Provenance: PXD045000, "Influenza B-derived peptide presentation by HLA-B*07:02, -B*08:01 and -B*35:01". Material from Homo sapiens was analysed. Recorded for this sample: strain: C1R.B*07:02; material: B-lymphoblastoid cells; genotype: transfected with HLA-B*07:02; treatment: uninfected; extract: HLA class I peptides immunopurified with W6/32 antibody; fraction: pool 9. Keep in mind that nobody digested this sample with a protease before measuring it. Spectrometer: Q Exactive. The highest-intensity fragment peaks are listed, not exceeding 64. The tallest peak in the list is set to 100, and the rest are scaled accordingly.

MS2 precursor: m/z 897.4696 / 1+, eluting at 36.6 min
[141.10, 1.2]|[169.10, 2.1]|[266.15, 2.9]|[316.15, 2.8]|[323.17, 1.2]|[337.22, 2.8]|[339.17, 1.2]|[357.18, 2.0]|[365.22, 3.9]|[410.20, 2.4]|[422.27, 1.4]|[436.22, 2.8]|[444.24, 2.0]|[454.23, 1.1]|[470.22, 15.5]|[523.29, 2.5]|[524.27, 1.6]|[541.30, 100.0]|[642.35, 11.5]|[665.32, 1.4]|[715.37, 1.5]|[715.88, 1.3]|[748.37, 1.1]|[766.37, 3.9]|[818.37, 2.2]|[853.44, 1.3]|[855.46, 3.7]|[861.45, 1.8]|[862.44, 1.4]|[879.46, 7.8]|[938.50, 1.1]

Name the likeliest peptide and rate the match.
SPATPPNTL
Confidence in the match: secure, 99%

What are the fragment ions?
141.10 = internal PA-CO; 169.10 = internal PA; 339.17 = b(4)-H2O; 357.18 = b(4); 410.20 = internal TPPN; 436.22 = b(5)-H2O; 444.24 = y(4); 454.23 = b(5); 523.29 = y(5)-H2O; 524.27 = y(5)-NH3; 541.30 = y(5); 642.35 = y(6); 665.32 = b(7); 748.37 = b(8)-H2O; 766.37 = b(8); 879.46 = p-H2O

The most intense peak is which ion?
The peak at m/z 541.30 is y(5): the last 5 residues (PPNTL), charge 1+.

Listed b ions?
b4, b5, b7 and b8.